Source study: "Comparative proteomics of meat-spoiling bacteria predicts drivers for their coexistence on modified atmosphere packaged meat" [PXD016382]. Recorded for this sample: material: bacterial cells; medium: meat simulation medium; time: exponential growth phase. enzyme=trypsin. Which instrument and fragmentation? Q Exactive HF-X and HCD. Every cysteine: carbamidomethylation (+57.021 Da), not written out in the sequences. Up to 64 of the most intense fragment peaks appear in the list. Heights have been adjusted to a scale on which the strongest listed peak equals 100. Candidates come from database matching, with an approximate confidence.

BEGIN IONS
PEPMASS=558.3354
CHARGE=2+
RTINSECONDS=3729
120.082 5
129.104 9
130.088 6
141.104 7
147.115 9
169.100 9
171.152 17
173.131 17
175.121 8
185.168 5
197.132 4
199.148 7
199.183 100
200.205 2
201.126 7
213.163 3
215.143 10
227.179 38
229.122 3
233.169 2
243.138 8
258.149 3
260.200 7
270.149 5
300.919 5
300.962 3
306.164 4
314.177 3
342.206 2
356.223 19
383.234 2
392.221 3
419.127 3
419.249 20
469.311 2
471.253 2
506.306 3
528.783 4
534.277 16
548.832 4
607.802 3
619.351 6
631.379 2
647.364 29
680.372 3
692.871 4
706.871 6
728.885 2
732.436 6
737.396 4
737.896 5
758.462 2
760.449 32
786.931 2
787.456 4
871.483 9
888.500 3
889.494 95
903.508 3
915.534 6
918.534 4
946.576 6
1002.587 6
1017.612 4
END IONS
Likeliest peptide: LIEIIDLMR (confidence 0.99)
Explained intensity: 65%
Bonds covered: 8 of 8
Measured neutral mass: 1114.656 Da
Ion assignments: 175.121 -> y1 +R, 306.164 -> y2 +M, 419.249 -> y3 +L, 534.277 -> y4 +D, 647.364 -> y5 +I, 760.449 -> y6 +I, 889.494 -> y7 +E, 1002.587 -> y8 +I, 227.179 -> b2 +LI, 356.223 -> b3 +E, 469.311 -> b4 +I, 871.483 -> y7-H2O, 199.183 -> a2, 201.126 -> internal ID-CO, 215.143 -> internal IE-CO, 229.122 -> internal ID, 243.138 -> internal IE, 342.206 -> internal IID, 471.253 -> internal EIID